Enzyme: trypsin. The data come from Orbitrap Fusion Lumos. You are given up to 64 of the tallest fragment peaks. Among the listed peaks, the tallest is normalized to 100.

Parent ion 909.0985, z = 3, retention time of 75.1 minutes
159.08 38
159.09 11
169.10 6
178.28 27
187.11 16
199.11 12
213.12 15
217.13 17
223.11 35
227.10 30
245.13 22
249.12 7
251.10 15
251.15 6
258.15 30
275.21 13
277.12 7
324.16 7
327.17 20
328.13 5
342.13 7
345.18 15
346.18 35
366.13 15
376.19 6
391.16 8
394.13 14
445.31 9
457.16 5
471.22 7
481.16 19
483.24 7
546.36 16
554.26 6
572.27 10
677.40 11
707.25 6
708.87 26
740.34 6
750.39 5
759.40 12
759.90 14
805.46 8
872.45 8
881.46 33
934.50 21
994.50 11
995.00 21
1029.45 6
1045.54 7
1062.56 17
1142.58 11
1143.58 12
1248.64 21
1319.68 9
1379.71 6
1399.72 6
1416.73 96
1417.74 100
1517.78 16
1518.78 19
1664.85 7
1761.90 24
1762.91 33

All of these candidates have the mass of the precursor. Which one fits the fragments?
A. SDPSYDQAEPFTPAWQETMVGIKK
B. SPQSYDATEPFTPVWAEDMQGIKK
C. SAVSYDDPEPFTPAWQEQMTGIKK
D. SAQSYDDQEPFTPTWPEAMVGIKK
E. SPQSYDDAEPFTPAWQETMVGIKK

(C)

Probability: 99%
Ions assigned:
159.08,b2+
159.09,immonium W
169.10,int(PA)
187.11,int(VS)
199.11,int(TP)
217.13,int(PF-CO)
223.11,int(SY-CO)
227.10,int(PE)
245.13,int(PF)
249.12,int(FT)
251.10,int(SY)
258.15,b3+
275.21,y2+
324.16,int(PEP)
327.17,b4-H2O+
342.13,int(DPE)
345.18,b4+
346.18,int(PFT)
366.13,int(SYD)
394.13,int(YDD)
445.31,y4+
457.16,int(DDPE)
471.22,int(PEPF)
481.16,int(SYDD)
483.24,int(PAWQ)
546.36,y5+
572.27,int(PEPFT)
677.40,y6+
708.87,y12++
740.34,int(PAWQEQ)
750.39,y13-H2O++
759.40,y13++
759.90,y13++ iso1
805.46,y7+
872.45,y15-H2O++
881.46,y15++
934.50,y8+
994.50,y17++
995.00,y17++ iso1
1045.54,y9-NH3+
1062.56,y9+
1248.64,y10+
1319.68,y11+
1399.72,y12-NH3+
1416.73,y12+
1417.74,y12+ iso1
1517.78,y13+
1518.78,y13+ iso1
1664.85,y14+
1761.90,y15+
1762.91,y15+ iso1